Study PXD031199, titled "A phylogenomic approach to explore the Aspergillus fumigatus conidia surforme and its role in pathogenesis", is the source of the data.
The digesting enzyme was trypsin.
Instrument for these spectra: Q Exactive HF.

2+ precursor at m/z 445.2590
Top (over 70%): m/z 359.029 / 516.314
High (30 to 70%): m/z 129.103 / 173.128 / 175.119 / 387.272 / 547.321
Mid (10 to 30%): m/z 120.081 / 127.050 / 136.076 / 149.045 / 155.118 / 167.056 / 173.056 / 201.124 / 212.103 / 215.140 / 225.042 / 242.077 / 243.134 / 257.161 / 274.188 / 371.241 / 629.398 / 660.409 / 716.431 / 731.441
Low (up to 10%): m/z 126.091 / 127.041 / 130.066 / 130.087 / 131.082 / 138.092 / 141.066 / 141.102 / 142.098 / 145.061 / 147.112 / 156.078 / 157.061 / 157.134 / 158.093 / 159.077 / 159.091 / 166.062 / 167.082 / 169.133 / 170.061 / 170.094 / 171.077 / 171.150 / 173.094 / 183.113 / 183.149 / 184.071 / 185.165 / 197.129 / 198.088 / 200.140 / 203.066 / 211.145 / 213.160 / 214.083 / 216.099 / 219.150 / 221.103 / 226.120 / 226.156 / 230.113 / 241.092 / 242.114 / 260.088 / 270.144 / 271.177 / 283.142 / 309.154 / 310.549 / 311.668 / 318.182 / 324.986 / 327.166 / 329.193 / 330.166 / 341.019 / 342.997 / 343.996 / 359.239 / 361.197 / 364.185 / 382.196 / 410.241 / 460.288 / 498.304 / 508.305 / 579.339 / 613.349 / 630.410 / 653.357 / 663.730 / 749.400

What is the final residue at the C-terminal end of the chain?
It is arginine (R).

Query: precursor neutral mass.
From (m/z − 1.00728) × 2 we get 888.503 Da.

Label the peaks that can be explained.
175.119 (y1) | 359.239 (y3) | 460.288 (y4) | 547.321 (y5) | 660.409 (y6) | 731.441 (y7) | 159.077 (b2) | 230.113 (b3) | 158.093 (y1-NH3) | 271.177 (y2-NH3) | 141.066 (b2-H2O) | 212.103 (b3-H2O) | 131.082 (a2)

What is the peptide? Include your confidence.
  ASALSTALR: 99%